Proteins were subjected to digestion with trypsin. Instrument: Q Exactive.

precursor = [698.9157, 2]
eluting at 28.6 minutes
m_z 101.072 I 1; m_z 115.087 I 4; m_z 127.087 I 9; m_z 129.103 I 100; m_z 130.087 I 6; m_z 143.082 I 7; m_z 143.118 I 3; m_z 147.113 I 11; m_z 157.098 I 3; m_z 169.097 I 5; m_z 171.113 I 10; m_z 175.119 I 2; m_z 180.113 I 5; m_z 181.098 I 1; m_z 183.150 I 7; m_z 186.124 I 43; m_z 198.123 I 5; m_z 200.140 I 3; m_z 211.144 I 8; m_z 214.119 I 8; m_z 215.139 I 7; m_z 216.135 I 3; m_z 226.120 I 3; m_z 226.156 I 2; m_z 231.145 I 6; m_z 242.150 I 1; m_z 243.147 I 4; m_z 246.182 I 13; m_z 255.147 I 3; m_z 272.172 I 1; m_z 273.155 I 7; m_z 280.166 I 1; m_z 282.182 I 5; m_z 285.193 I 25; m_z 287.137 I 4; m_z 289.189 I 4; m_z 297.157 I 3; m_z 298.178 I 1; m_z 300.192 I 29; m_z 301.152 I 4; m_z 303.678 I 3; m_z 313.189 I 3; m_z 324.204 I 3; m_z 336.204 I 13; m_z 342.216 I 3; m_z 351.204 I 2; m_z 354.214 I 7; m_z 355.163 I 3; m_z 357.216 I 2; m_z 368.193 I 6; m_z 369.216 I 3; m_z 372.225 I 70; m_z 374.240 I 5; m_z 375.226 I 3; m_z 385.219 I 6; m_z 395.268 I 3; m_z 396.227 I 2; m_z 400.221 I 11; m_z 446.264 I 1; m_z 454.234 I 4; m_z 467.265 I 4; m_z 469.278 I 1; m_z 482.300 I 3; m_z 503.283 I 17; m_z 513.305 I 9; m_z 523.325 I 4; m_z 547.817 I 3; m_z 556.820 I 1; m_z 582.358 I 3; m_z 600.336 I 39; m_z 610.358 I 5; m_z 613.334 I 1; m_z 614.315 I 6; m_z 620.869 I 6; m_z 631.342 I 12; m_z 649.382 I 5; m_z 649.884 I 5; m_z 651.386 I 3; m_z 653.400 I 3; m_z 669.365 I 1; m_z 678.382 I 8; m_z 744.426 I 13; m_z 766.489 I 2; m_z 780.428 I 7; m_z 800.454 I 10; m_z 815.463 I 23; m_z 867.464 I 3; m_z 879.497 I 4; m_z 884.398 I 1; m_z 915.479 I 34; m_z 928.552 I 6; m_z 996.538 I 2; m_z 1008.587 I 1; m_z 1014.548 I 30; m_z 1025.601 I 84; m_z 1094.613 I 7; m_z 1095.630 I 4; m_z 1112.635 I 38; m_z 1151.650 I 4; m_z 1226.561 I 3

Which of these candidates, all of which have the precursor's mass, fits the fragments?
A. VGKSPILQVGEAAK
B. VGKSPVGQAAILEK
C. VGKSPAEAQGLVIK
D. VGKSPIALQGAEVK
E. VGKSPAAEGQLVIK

(D)
The number of matched b and y ions is 15 for A, 14 for B, 13 for C, 23 for D and 12 for E.

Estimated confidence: 0.99
Annotation: 101.07 imm Q; 129.10 a2; 130.09 y1-NH3; 147.11 y1; 157.10 b2; 183.15 internal-PI-CO; 186.12 internal-GK; 198.12 internal-KS-H2O; 211.14 internal-PI; 216.14 internal-KS; 242.15 internal-LQ; 246.18 y2; 255.15 internal-GKS-H2O; 273.16 internal-GKS; 280.17 internal-SPI-H2O; 282.18 internal-PIA; 285.19 b3; 298.18 internal-SPI; 313.19 internal-KSP; 354.21 b4-H2O; 357.22 y3-H2O; 369.22 internal-SPIA; 372.23 b4; 375.23 y3; 395.27 internal-PIAL; 446.26 y4; 469.28 b5; 503.28 y5; 513.31 y10^2; 523.33 internal-PIALQ; 547.82 y11-H2O^2; 556.82 y11^2; 582.36 b6; 613.33 y6-H2O; 614.32 y6-NH3; 620.87 y12^2; 631.34 y6; 649.38 y13^2; 649.88 y13^2 13C; 653.40 b7; 744.43 y7; 766.49 b8; 815.46 y8; 928.55 y9; 1025.60 y10; 1112.64 y11; 1151.65 b12